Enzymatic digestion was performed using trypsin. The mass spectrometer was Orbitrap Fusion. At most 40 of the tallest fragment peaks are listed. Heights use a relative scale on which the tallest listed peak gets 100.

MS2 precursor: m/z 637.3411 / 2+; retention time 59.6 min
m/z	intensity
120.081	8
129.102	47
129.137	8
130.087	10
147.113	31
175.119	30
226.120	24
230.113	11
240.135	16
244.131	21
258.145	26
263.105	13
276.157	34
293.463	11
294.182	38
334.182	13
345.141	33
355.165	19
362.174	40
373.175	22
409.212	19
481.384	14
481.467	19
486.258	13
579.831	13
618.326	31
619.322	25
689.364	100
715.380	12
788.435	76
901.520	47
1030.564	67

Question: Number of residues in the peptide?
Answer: The peptide is 12 residues long.

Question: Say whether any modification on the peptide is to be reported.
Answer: Negative.

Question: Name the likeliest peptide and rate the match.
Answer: DKELVASAGLDR
P(correct): 99%

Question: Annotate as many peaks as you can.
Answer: 175.119 y1, 226.120 b2-H2O, 230.113 internal ASA, 240.135 internal KE-H2O, 244.131 b2, 258.145 internal KE, 355.165 b3-H2O, 373.175 b3, 486.258 b4, 579.831 y11^2, 618.326 y6, 689.364 y7, 788.435 y8, 901.520 y9, 1030.564 y10